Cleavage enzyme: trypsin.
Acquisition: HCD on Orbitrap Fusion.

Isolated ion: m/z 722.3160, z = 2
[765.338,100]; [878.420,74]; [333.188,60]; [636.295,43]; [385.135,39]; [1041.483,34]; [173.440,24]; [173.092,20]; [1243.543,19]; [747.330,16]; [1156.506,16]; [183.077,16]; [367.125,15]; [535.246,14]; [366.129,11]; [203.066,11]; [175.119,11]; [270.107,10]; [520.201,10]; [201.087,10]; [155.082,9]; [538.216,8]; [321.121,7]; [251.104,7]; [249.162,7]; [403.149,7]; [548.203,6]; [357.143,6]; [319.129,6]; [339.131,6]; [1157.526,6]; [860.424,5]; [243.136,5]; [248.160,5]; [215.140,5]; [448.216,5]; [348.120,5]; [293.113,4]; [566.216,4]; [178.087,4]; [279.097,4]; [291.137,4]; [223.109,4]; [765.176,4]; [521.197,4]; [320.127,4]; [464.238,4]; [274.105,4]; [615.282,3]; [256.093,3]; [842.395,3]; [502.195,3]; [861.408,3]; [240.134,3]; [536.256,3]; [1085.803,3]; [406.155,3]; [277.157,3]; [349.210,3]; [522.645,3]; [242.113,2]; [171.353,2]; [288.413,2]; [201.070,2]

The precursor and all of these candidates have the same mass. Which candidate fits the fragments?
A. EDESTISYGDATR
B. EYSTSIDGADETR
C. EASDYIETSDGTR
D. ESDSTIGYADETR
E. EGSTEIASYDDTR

C
The number of matched b and y ions is 1 for A, 2 for B, 12 for C, 1 for D and 3 for E.

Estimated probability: 99%
Matched peaks: a2 = 173.09, y1 = 175.12, b2-H2O = 183.08, b2 = 201.09, int. SD = 203.07, int. IE-CO = 215.14, int. IE = 243.14, int. YI-CO = 249.16, int. DY-CO = 251.10, int. ASD-H2O = 256.09, b3-H2O = 270.11, int. ASD = 274.11, int. YI = 277.16, int. DY = 279.10, y3 = 333.19, int. SDY-H2O = 348.12, int. SDY = 366.13, b4-H2O = 385.14, b4 = 403.15, y4 = 448.22, y5 = 535.25, b5-H2O = 548.20, y6 = 636.30, y7-H2O = 747.33, y7 = 765.34, y8 = 878.42, y9 = 1041.48, y10 = 1156.51, y11 = 1243.54